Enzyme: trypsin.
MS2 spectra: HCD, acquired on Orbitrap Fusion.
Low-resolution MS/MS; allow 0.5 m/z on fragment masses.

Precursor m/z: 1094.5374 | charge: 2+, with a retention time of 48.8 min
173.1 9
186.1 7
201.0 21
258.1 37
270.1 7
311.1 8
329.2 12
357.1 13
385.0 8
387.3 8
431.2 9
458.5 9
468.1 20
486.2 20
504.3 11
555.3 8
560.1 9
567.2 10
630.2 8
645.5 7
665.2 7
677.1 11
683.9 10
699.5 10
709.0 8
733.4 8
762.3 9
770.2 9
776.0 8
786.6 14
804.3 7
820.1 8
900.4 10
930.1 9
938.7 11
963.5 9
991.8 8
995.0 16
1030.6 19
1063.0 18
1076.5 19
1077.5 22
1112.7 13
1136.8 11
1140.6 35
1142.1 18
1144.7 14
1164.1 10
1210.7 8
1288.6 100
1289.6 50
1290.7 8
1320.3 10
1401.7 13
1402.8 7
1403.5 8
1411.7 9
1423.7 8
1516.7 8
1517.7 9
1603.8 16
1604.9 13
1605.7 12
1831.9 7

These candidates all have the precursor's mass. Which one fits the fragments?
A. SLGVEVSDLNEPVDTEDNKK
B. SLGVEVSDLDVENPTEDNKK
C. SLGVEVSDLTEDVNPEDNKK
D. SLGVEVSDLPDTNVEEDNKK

Best fit: D
Ion types: b and y; matched: 11 for A, 11 for B, 11 for C and 14 for D.

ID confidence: firm, 99%
Peak assignments:
mz,ion
173.1,a2
201.0,b2
258.1,b3
329.2,a4
357.1,b4
468.1,b5-H2O
486.2,b5
504.3,y4
567.2,b6-H2O
762.3,y6
900.4,b9
1076.5,y9
1112.7,b11
1288.6,y11
1289.6,y11 isotope
1401.7,y12
1402.8,y12 isotope
1516.7,y13
1517.7,y13 isotope
1603.8,y14
1604.9,y14 isotope
1831.9,y16